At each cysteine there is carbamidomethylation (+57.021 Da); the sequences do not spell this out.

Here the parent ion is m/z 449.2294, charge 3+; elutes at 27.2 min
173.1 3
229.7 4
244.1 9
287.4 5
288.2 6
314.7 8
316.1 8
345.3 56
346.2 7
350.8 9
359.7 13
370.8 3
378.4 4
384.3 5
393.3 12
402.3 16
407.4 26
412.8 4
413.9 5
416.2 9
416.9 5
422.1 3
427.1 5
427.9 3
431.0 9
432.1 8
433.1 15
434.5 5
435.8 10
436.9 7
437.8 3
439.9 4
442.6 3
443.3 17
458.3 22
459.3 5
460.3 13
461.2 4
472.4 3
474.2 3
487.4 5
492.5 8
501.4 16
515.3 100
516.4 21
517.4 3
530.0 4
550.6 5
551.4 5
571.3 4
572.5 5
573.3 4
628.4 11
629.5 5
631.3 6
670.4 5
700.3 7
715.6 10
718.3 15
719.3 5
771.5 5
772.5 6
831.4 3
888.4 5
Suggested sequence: M[Oxidation]M[Oxidation]HQASIGLGIR
Chance of being right: 0.99
Mods: oxidation on M1 and oxidation on M2
Elemental formula: C55H96N18O17S2
Error: +1.6 ppm
Cleavages seen: 6 of 11
From protein: N5-carboxyaminoimidazole ribonucleotide synthase (purK, A0A9X5LRX1)
Precursor neutral mass: 1344.666 Da
Interpreted peaks:
173.1 3 n/a
229.7 4 n/a
244.1 9 n/a
287.4 5 n/a
288.2 6 y2
314.7 8 y6++
316.1 8 b5++
345.3 56 y3
346.2 7 n/a
350.8 9 b6-H2O++
359.7 13 b6++
370.8 3 n/a
378.4 4 n/a
384.3 5 n/a
393.3 12 n/a
402.3 16 n/a
407.4 26 b7-H2O++
412.8 4 n/a
413.9 5 n/a
416.2 9 b7++
416.9 5 n/a
422.1 3 n/a
427.1 5 n/a
427.9 3 n/a
431.0 9 n/a
432.1 8 n/a
433.1 15 n/a
434.5 5 n/a
435.8 10 b8-H2O++
436.9 7 n/a
437.8 3 n/a
439.9 4 n/a
442.6 3 n/a
443.3 17 precursor-H2O+++
458.3 22 y4
459.3 5 y4 isotope
460.3 13 n/a
461.2 4 n/a
472.4 3 n/a
474.2 3 n/a
487.4 5 n/a
492.5 8 n/a
501.4 16 b9++
515.3 100 y5
516.4 21 y5 isotope
517.4 3 n/a
530.0 4 n/a
550.6 5 n/a
551.4 5 n/a
571.3 4 n/a
572.5 5 n/a
573.3 4 n/a
628.4 11 y6
629.5 5 y6 isotope
631.3 6 b5
670.4 5 n/a
700.3 7 b6-H2O
715.6 10 y7
718.3 15 b6
719.3 5 b6 isotope
771.5 5 n/a
772.5 6 n/a
831.4 3 b7
888.4 5 b8

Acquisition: Source species: Cutibacterium granulosum DSM 20700. Proteolysis: trypsin. Instrument: Orbitrap Fusion Lumos, CID. Low-resolution MS/MS; allow 0.5 m/z on fragment masses.